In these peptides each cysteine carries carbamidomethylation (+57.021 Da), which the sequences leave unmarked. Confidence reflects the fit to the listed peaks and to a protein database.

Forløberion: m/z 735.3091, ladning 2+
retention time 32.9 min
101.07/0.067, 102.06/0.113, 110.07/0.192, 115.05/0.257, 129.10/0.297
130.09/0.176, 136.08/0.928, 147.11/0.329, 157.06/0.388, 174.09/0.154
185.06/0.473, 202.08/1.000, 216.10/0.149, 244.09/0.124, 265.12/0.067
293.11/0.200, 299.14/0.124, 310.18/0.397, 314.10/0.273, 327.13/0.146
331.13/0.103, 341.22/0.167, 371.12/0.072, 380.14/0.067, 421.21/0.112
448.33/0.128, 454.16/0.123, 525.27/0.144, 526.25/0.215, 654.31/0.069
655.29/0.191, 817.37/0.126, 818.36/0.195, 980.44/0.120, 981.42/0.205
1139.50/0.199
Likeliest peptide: SNEGTYYESQ[Deamidated]YK
Match confidence: 0.80
Assignments:
101.07/0.067 none, 102.06/0.113 E immonium, 110.07/0.192 none, 115.05/0.257 none, 129.10/0.297 y1-H2O
130.09/0.176 y1-NH3, 136.08/0.928 Y immonium, 147.11/0.329 y1, 157.06/0.388 none, 174.09/0.154 a2
185.06/0.473 b2-NH3, 202.08/1.000 b2, 216.10/0.149 internal NE-CO, 244.09/0.124 internal NE, 265.12/0.067 internal TY
293.11/0.200 internal YE, 299.14/0.124 internal YY-CO, 310.18/0.397 y2, 314.10/0.273 b3-NH3, 327.13/0.146 internal YY
331.13/0.103 b3, 341.22/0.167 none, 371.12/0.072 b4-NH3, 380.14/0.067 internal YES, 421.21/0.112 y3-H2O
448.33/0.128 none, 454.16/0.123 none, 525.27/0.144 none, 526.25/0.215 y4, 654.31/0.069 none
655.29/0.191 y5, 817.37/0.126 none, 818.36/0.195 y6, 980.44/0.120 none, 981.42/0.205 y7
1139.50/0.199 y9

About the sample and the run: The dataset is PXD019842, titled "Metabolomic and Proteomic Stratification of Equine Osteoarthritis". Sample organism: Equus caballus. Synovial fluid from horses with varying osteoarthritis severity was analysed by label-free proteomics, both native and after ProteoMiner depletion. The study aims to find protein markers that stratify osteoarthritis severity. The sample: material: synovial fluid; extract: ProteoMiner depleted. Protease used: trypsin. The experiment used Q Exactive as its mass spectrometer.